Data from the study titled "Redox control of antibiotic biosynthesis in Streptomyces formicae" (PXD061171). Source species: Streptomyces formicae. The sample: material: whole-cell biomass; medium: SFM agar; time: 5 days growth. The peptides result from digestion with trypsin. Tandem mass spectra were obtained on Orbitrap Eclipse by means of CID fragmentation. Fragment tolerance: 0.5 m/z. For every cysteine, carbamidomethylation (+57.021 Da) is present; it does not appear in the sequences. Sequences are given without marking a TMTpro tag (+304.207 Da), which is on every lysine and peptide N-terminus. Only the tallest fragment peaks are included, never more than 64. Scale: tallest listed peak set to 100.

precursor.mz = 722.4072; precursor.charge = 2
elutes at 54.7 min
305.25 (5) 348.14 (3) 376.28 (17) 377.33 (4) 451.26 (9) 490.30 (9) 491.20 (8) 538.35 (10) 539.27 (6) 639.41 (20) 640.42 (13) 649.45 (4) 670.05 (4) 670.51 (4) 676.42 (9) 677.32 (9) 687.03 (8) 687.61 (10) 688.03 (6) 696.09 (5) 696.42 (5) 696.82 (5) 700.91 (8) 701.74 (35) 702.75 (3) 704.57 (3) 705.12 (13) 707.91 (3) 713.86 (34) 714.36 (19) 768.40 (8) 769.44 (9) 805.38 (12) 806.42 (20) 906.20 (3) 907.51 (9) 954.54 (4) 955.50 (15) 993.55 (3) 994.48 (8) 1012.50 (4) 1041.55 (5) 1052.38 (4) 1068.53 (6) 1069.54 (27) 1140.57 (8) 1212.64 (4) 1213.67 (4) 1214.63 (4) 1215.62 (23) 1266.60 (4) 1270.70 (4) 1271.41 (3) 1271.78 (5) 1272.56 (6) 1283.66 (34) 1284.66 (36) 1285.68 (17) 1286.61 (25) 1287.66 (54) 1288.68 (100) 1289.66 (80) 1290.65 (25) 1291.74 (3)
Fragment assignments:
y1	451.26
y2	538.35
y3	639.41
y4	768.40
y5	954.54
y6	1068.53
b1	376.28
b2	490.30
b3	676.42
b4	805.38
b6	993.55
parent-H2O++	713.86
parent-NH3++	714.36
b1 isotope	377.33
Hits: {"ANWETSK": 0.90}
Formula: C52[13C]14H104N12[15N]4O19 | Theoretical neutral mass: 1442.8015 Da | Explained intensity: 19% | Bonds covered: 6 of 6 | Protein's organism: Streptomyces formicae | Observed mass: 1442.800 Da | Order not shown by the fragments: none